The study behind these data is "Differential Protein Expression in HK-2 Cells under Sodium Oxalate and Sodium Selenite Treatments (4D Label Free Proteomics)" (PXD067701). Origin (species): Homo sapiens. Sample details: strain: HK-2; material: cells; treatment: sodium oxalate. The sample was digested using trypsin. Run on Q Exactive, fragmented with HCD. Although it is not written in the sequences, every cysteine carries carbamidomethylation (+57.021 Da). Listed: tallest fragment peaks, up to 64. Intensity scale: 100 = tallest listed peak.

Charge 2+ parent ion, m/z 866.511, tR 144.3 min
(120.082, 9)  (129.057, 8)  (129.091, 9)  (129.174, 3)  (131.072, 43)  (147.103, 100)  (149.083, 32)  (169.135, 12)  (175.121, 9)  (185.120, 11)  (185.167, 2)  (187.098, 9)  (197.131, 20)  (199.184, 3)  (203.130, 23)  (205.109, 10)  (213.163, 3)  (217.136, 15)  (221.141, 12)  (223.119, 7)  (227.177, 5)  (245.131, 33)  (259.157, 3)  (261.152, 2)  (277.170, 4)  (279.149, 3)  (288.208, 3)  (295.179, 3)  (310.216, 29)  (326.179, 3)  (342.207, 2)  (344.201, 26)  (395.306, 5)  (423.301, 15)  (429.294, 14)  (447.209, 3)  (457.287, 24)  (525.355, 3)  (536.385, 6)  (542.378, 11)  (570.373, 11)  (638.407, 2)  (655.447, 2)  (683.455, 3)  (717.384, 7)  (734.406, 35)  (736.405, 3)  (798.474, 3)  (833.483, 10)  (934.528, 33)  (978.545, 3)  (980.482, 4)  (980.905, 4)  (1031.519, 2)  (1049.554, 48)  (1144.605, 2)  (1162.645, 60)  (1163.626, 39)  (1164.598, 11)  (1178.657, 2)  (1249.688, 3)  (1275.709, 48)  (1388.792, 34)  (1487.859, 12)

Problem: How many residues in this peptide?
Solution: The peptide has 14 residues.

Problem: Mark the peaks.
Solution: y1 +R (175.121), y2 +L (288.208), y5 +PWY (734.406), y6 +V (833.483), y7 +T (934.528), y8 +D (1049.554), y9 +L (1162.645), y10 +L (1275.709), y11 +L (1388.792), y12 +V (1487.859), b2 +FP (245.131), b3 +V (344.201), b4 +L (457.287), b5 +L (570.373), b6 +L (683.455), b7 +D (798.474), y5-NH3 (717.384), y9-H2O (1144.605), a2 (217.136), a4 (429.294), a5 (542.378), internal-PV-CO (169.135), internal-VL-CO (185.167), internal-PV (197.131), internal-LL-CO (199.184), internal-VL (213.163), internal-LL (227.177), internal-PVL (310.216), internal-LLD (342.207), internal-PVLL (423.301), internal-PWY (447.209), internal-PVLLL (536.385), imm F (120.082)

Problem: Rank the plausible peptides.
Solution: FPVLLLDTVPWYLR [99%]

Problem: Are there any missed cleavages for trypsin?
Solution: No.

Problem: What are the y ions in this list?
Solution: y1, y2, y5, y6, y7, y8, y9, y10, y11 and y12.

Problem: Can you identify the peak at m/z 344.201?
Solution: At m/z 344.201 the ion is b3, which denotes the first 3 residues (FPV), charge 1+.